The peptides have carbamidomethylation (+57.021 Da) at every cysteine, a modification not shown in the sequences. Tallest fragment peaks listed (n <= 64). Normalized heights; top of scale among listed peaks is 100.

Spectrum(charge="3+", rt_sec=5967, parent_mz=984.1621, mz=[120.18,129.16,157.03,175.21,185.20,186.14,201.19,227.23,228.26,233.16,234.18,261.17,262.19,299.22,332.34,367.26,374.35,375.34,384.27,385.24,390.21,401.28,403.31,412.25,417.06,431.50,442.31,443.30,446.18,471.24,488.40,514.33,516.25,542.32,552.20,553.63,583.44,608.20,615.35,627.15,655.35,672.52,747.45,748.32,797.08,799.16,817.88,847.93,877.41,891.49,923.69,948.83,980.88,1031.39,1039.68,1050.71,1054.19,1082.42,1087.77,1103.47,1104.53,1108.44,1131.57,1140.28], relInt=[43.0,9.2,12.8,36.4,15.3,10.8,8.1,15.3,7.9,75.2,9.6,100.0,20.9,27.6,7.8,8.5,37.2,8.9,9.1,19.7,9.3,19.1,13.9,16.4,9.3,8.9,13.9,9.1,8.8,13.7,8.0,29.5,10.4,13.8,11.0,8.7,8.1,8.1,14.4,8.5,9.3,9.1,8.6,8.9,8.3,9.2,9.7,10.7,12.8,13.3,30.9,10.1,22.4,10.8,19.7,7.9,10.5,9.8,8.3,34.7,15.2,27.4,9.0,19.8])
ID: FLLANLN(deam)GFNPATDMVKPEEM(ox)VVLDR (very weak)
What each peak is:
120.18,imm. F
175.21,y1
233.16,a2
261.17,b2
374.35,b3
375.34,b3 isotope
385.24,y3-H2O
403.31,y3
542.32,b5-NH3
583.44,y5-H2O
672.52,b6
748.32,y6
877.41,y7
923.69,y16^2+
980.88,y17^2+
1054.19,y18^2+
1103.47,y9
1104.53,y9 isotope
1140.28,y20^2+

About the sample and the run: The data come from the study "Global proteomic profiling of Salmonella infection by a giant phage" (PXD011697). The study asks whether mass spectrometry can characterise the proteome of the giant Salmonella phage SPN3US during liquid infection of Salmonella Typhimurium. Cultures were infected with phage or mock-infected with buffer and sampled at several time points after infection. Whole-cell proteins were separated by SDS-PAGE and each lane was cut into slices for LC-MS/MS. Conditions of this sample: organism: Salmonella enterica serovar Typhimurium; material: cells; medium: M9CA medium with glucose. enzyme=trypsin. Data acquired on Orbitrap Fusion Lumos. Fragment masses are of low resolution, good to about 0.5 m/z.